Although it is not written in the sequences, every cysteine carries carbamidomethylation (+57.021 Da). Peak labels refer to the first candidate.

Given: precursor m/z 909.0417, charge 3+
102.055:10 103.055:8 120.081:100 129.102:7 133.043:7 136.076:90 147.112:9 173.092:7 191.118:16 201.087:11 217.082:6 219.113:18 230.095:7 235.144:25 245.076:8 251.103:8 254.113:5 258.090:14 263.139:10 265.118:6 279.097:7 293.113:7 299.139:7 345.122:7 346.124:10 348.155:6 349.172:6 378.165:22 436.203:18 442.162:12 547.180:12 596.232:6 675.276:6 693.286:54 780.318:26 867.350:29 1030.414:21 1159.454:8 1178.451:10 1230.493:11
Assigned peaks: 147.112 is y1, 349.172 is y3, 436.203 is y4, 596.232 is y5, 693.286 is y6, 780.318 is y7, 867.350 is y8, 1030.414 is y9, 1159.454 is y10, 1230.493 is y11, 263.139 is b2, 378.165 is b3, 1178.451 is b9, 129.102 is y1-H2O, 675.276 is y6-H2O, 235.144 is a2, 173.092 is int. AE-CO, 191.118 is int. AF-CO, 201.087 is int. AE, 217.082 is int. TD, 219.113 is int. AF, 230.095 is int. PC-CO, 245.076 is int. DE, 251.103 is int. YS, 258.090 is int. PC, 265.118 is int. YE-CO, 279.097 is int. YD, 293.113 is int. YE, 345.122 is int. SPC, 346.124 is int. ETD, 348.155 is int. FAE, 442.162 is int. YDY, 547.180 is int. PCSSD, 102.055 is imm(E), 120.081 is imm(F), 133.043 is imm(C(cam)), 136.076 is imm(Y)
Putative peptide: VYDYYETDEVAFAEYSSPCSSDK
Estimated confidence: secure
PTMs: only the fixed ones
Monoisotopic mass: 2724.1061 Da
Cleavages seen: 13 of 22
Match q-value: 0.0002
Precursor neutral mass: 2724.103 Da

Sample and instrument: Organism of origin: Rattus norvegicus. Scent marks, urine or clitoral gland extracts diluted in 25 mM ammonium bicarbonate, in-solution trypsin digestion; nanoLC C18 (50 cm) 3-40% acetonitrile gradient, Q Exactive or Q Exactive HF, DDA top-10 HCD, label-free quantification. Sample details: method: nanoLC-MS/MS, data-dependent acquisition, label-free. Protein digestion was performed with trypsin.